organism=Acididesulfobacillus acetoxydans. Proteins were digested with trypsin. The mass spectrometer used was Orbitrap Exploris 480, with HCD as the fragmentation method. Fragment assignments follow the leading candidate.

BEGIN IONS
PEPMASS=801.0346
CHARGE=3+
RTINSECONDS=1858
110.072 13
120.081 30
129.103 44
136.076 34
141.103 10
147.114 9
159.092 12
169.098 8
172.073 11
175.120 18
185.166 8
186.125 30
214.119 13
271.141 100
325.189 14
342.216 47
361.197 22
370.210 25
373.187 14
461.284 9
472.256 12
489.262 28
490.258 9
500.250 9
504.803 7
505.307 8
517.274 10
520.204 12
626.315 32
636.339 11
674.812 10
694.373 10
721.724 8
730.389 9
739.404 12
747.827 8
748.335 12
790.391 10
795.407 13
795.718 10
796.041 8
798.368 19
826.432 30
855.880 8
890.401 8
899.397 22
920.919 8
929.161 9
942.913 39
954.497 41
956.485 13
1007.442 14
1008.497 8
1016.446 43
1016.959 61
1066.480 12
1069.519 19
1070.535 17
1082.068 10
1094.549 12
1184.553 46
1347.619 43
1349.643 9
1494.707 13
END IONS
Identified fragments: y1 +R (175.120), y2 +W (361.197), y3 +Q (489.262), y4 +H (626.315), y5 +L (739.404), y6 +S (826.432), y8 +GA (954.497), y9 +D (1069.519), y10 +D (1184.553), y11 +Y (1347.619), y13++ +TF (798.368), y14++ +D (855.880), y15++ +S (899.397), y16++ +S (942.913), y17++ +F (1016.446), b3 +VGN (271.141), b4 +V (370.210), b5 +F (517.274), y17-H2O++ (1007.442), b5-NH3 (500.250), b9-NH3 (890.401), a2 (129.103), a4 (342.216), int. GN (172.073), int. NV-CO (186.125), int. NV (214.119), immonium H (110.072), immonium F (120.081), immonium Y (136.076), immonium W (159.092)
Plausible peptides:
  VGNVFSSDTFYDDGASLHQWR (0.99)
Precursor error: +2.0 ppm
Explained intensity: 67%
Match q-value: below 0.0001
Source protein: Purine nucleoside phosphorylase DeoD-type (deoD, A0A8S0XBQ0)
Position in protein: 153-173
Neutral mass: 2400.082 Da